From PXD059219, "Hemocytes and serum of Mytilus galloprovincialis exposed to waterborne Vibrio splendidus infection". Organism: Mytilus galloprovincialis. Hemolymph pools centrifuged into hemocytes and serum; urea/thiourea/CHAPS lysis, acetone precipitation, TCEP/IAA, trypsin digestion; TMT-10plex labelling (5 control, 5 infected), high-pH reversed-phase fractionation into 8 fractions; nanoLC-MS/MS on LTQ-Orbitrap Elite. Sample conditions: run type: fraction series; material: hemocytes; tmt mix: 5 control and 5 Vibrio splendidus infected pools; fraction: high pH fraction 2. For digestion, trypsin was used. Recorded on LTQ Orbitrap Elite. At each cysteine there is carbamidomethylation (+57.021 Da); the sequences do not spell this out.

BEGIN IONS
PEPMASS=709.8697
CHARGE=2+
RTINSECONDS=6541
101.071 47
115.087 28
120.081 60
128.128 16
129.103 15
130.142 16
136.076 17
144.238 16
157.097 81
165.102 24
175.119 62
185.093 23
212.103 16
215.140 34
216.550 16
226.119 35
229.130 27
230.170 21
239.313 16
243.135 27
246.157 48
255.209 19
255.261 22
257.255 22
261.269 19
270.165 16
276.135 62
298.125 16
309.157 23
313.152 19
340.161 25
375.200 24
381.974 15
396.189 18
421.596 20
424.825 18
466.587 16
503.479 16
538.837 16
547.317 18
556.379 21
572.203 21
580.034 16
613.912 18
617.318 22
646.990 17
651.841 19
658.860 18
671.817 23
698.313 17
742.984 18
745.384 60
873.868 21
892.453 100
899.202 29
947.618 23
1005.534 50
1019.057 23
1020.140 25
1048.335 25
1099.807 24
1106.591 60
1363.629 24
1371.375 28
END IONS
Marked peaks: [(175.119, "y1"), (246.157, "y2"), (375.200, "y3"), (617.318, "y5"), (745.384, "y6"), (892.453, "y7"), (1005.534, "y8"), (1106.591, "y9"), (185.093, "b2"), (313.152, "b3"), (229.130, "y2-NH3"), (396.189, "b4-H2O"), (157.097, "a2"), (101.071, "Imm-Q"), (120.081, "Imm-F")]
Sequence: SPQTLFQLEEAR, probability 99%
Calculated mass: 1417.7201 Da; Bond coverage: 9 of 11; Source protein: Myosin I (MGAL_10B026150, A0A8B6BZN5); Residues: 1399-1410; Protein's organism: Mytilus galloprovincialis